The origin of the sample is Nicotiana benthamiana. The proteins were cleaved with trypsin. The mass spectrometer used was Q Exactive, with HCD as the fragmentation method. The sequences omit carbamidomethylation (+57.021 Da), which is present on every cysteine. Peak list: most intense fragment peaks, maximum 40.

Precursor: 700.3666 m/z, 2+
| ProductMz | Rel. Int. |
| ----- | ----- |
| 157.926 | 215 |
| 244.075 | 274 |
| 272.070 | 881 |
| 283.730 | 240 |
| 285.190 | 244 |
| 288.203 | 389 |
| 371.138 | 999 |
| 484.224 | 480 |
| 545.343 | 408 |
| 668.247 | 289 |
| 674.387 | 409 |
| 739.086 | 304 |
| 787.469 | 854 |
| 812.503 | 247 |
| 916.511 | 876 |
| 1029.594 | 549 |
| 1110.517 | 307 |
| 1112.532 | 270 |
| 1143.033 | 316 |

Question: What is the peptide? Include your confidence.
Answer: [Gln->pyro-Glu]-QCVLELEKELR
Assignment confidence: confident, 99%

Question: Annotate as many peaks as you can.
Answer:
371.138: b3
272.070: b2
916.511: y7
787.469: y6
1029.594: y8
484.224: b4
674.387: y5
545.343: y4
288.203: y2
244.075: a2
1112.532: b9

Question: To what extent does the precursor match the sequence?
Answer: From the calculated m/z, 700.3661, an error of +0.7 ppm follows.